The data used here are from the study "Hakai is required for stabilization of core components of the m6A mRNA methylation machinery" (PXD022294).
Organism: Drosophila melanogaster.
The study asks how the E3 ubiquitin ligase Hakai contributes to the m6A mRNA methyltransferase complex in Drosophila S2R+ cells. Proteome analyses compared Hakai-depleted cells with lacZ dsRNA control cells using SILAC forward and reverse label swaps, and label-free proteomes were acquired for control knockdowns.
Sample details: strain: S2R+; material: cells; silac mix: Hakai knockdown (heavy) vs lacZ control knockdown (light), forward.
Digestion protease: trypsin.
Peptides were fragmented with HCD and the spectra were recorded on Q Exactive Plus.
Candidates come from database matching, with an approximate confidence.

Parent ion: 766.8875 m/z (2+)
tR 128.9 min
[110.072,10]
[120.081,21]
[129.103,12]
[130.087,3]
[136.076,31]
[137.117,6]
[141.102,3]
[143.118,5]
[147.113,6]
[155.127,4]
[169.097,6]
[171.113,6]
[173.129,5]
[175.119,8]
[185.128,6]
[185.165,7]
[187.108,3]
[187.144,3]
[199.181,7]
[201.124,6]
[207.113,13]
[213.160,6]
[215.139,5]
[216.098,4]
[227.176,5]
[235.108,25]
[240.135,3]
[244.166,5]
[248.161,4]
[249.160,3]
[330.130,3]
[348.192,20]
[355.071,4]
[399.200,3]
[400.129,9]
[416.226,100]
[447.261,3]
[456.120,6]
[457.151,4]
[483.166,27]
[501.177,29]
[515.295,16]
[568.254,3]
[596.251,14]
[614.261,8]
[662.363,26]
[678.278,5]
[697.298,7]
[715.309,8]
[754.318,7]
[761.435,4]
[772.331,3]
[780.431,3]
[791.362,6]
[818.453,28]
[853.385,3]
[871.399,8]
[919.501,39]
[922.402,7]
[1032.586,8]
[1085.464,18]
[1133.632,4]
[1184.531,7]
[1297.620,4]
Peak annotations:
175.119  y1 +R
416.226  y4 +PGS
515.295  y5 +V
662.363  y6 +F
761.435  y7 +V
818.453  y8 +G
919.501  y9 +T
1032.586  y10 +L
1133.632  y11 +T
400.129  b3 +C(+125.05)GN
501.177  b4 +T
614.261  b5 +L
715.309  b6 +T
772.331  b7 +G
871.399  b8 +V
399.200  y4-NH3
483.166  b4-H2O
596.251  b5-H2O
697.298  b6-H2O
754.318  b7-H2O
853.385  b8-H2O
187.144  int TL-CO
215.139  int TL
216.098  int NT
120.081  Imm-F
Peptide candidates:
- C(+125.05)GNTLTGVFVPGSR - 0.90
Modified residues: N-ethylmaleimide on C1 | Matched intensity: 58% | Bond coverage: 9 of 13 | Order taken from the database: C1-N3, P11-S13